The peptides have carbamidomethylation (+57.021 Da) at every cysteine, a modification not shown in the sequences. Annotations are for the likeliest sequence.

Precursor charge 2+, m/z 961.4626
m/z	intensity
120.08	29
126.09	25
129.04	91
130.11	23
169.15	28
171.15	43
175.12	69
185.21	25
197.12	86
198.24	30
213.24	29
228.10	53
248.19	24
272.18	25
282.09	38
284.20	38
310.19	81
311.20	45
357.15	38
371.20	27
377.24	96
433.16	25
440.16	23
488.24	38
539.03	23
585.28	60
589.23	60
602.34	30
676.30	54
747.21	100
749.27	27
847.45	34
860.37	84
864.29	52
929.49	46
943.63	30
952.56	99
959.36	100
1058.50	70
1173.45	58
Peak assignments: 175.12 [y1], 377.24 [y3], 589.23 [y5], 676.30 [y6], 747.21 [y7], 860.37 [y8], 959.36 [y9], 1058.50 [y10], 1173.45 [y11], 171.15 [b1], 228.10 [b2], 357.15 [b3], 488.24 [b4], 602.34 [b5], 749.27 [b6], 864.29 [b7], 585.28 [b5-NH3], 952.56 [prec-H2O^2+], 120.08 [immonium F]
Rank 1: [+42.0106]-KGEMNFDVVIASPDAMR [75%]

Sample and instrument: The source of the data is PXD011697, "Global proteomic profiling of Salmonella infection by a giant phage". The sample originates from Salmonella phage SPN3US. Recorded for this sample: material: cells; medium: M9CA medium with glucose. Enzyme used for proteolysis: trypsin. Tandem mass spectra were obtained on Orbitrap Fusion Lumos. Low-resolution MS/MS; allow 0.5 m/z on fragment masses.